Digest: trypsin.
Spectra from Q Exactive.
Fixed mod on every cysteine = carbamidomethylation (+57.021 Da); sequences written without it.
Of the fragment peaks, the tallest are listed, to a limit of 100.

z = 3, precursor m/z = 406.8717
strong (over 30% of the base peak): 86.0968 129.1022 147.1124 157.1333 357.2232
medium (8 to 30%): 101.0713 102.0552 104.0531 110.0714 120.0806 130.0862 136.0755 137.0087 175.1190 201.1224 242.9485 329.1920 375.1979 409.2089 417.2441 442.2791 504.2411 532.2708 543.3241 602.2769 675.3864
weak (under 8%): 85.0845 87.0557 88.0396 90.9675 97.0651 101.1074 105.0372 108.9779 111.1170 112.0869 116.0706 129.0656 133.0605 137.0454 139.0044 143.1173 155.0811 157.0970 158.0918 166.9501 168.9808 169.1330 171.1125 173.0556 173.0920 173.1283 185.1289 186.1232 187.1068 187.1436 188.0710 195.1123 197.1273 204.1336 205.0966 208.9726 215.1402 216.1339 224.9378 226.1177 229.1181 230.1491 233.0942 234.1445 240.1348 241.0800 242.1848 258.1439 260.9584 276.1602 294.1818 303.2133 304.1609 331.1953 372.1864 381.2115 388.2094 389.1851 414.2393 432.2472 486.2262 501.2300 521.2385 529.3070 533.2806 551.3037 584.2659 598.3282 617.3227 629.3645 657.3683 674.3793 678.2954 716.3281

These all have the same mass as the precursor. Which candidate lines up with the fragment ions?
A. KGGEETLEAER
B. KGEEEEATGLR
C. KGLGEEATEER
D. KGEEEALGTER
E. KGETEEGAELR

The peptide is KGGEETLEAER (A). b and y ions matched: 9 for A, 2 for B, 3 for C, 3 for D and 3 for E.

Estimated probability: 99%
Assignments: {"86.0968": "imm. L/I", "101.1074": "a1", "102.0552": "imm. E", "112.0869": "imm. R-17", "158.0918": "y1-17", "175.1190": "y1", "186.1232": "b2", "226.1177": "b3-17", "304.1609": "y2", "372.1864": "b4", "375.1979": "y3", "486.2262": "y4-18", "501.2300": "b5", "504.2411": "y4", "584.2659": "b6-18", "602.2769": "b6", "617.3227": "y5"}